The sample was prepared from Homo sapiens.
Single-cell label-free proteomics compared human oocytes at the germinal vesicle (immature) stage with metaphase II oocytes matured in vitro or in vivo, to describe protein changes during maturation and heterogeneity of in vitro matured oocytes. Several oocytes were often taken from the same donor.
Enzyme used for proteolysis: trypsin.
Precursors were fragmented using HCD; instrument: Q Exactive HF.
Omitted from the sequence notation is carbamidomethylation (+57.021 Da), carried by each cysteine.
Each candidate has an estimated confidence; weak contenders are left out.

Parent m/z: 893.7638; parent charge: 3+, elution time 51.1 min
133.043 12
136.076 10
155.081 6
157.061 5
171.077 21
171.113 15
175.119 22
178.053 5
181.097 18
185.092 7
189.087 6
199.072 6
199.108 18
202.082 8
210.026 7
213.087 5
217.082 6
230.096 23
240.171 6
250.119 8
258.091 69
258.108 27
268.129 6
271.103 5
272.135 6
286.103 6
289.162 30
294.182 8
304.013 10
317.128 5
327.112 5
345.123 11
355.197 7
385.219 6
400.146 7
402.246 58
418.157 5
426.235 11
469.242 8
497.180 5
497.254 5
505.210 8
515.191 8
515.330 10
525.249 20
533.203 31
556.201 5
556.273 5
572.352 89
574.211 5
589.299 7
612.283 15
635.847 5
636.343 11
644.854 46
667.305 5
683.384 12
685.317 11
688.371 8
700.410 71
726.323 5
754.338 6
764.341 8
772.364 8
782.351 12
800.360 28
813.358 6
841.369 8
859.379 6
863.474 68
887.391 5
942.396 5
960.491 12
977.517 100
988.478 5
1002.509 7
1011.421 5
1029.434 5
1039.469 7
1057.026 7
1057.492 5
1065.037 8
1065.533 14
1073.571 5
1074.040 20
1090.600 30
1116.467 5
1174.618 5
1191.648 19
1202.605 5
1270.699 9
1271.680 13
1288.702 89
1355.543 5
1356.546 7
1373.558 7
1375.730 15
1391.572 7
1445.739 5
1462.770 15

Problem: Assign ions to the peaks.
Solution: y1 at 175.119, y2 at 289.162, y3 at 402.246, y4 at 515.330, y5 at 572.352, y6 at 700.410, y7 at 863.474, y8 at 977.517, y9 at 1090.600, y10 at 1191.648, y11 at 1288.702, y11^2+ at 644.854, y12 at 1375.730, y12^2+ at 688.371, y13 at 1462.770, y20^2+ at 1074.040, b2 at 189.087, b5 at 533.203, b8 at 800.360, b9 at 887.391, b14 at 1391.572, y2-17 at 272.135, y3-17 at 385.219, y6-17 at 683.384, y8-17 at 960.491, y9-17 at 1073.571, y10-17 at 1174.618, y11-18 at 1270.699, y11-17 at 1271.680, y11-18^2+ at 635.847, y11-17^2+ at 636.343, y13-17 at 1445.739, y20-18^2+ at 1065.037, y20-17^2+ at 1065.533, b2-18 at 171.077, b3-18 at 258.108, b5-18 at 515.191, b8-18 at 782.351, b14-18 at 1373.558, a5 at 505.210, a8 at 772.364, int. PG at 155.081, int. GI at 171.113, int. PT-18 at 181.097, int. SP at 185.092, int. SE-18 at 199.072, int. PT at 199.108, int. SN at 202.082, int. SE at 217.082, int. PC-28 at 230.096, int. PC at 258.091, int. SPC-18 at 327.112, int. SPC at 345.123, int. PGIS at 355.197, int. SNSE at 418.157, int. PTLN at 426.235, int. PGISN at 469.242, int. PCPGI at 525.249, int. PGISNS at 556.273, int. PTLNY at 589.299, int. PCPGIS at 612.283, imm. C(cam) at 133.043, imm. Y at 136.076

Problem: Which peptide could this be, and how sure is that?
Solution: STSPCPGISNSESSPTLNYQGILNR
Confidence: 99%

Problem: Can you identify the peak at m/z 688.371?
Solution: The peak at m/z 688.371 is assigned to y12^2+, which represents the last 12 residues (SPTLNYQGILNR), charge 2+.

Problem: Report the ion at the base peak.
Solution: The peak at m/z 977.517 belongs to y8, i.e. the last 8 residues (NYQGILNR), charge 1+.

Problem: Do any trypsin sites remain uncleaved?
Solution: No.